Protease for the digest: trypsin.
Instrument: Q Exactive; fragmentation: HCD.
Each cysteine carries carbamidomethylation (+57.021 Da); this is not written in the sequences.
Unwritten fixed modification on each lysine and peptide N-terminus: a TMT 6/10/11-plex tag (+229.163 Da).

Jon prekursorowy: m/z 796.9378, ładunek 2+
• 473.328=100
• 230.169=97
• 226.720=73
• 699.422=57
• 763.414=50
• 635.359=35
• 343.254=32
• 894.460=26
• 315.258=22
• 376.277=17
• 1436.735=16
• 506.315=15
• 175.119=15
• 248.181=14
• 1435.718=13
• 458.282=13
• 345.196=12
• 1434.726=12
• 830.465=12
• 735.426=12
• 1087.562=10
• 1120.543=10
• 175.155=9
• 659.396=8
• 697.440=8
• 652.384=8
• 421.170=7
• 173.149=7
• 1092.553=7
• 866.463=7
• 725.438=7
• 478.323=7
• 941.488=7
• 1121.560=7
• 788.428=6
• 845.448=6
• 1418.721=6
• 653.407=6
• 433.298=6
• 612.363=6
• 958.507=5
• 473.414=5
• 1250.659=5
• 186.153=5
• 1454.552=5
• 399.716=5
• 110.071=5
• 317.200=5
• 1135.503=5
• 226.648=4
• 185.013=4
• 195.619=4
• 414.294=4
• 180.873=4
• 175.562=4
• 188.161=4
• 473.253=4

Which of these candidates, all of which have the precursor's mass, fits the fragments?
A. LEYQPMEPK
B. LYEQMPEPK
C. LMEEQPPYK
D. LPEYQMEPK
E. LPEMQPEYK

The answer is LYEQMPEPK, option B.

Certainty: almost certain
Ions assigned: 230.169 is whole tag, 315.258 is a1, 343.254 is b1, 376.277 is y1, 421.170 is YEQ internal, 473.328 is y2, 478.323 is a2, 506.315 is b2, 635.359 is b3, 699.422 is y4, 735.426 is a4, 763.414 is b4, 788.428 is parent-17^2+, 830.465 is y5, 866.463 is a5, 894.460 is b5, 941.488 is y6-17, 958.507 is y6, 1087.562 is y7, 1092.553 is a7, 1120.543 is b7, 1121.560 is b7 iso1